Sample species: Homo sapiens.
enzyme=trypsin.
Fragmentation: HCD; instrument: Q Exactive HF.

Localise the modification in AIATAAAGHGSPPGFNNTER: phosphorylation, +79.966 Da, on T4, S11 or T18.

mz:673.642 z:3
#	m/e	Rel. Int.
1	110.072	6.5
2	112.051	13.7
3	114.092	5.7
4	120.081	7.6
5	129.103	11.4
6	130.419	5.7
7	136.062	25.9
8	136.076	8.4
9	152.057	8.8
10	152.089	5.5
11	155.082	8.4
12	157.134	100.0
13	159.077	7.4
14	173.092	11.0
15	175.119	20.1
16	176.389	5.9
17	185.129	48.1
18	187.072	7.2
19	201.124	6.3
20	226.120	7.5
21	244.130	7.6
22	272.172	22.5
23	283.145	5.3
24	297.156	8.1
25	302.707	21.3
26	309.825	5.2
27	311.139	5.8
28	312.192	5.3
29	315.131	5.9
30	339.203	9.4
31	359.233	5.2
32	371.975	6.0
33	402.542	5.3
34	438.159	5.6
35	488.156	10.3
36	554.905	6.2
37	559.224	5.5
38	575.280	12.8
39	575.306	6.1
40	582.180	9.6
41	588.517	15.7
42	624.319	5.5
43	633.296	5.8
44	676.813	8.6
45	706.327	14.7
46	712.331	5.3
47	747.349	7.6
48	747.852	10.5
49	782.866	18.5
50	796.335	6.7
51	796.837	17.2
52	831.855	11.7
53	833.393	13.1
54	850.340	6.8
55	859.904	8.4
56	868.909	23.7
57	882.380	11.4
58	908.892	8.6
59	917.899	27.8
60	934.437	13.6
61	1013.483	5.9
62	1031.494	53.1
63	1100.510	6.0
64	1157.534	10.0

The signal assigned to y(15)^2+ at 796.335 and y(16)^2+ at 831.855 is compatible with S11 and not with T4. There is a fit between y(5) at 633.296, y(8) at 934.437 and y(9) at 1031.494 and S11, and none between y(5) at 633.296, y(8) at 934.437 and y(9) at 1031.494 and T18. S11 is the site: AIATAAAGHGS(+79.97)PPGFNNTER.

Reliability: very high, 99%
Ions assigned:
| m/z | ion |
|---|---|
| 175.12 | y(1) |
| 633.30 | y(5) |
| 934.44 | y(8) |
| 1031.49 | y(9) |
| 796.34 | y(15)^2+ |
| 831.86 | y(16)^2+ |
| 882.38 | y(17)^2+ |
| 917.90 | y(18)^2+ |
| 185.13 | b(2) |
| 1013.48 | y(9)-H2O |
| 1100.51 | y(10)-H3PO4 |
| 1157.53 | y(11)-H3PO4 |
| 747.35 | y(15)-H3PO4^2+ |
| 782.87 | y(16)-H3PO4^2+ |
| 833.39 | y(17)-H3PO4^2+ |
| 868.91 | y(18)-H3PO4^2+ |
| 908.89 | y(18)-H2O^2+ |
| 339.20 | b(4)-H2O |
| 157.13 | a(2) |
| 155.08 | internal PG |
| 173.09 | internal AT |
| 226.12 | internal ATA-H2O |
| 244.13 | internal ATA |
| 110.07 | immonium H |
| 120.08 | immonium F |
| 747.85 | y(15)-H3PO4^2+ 13C |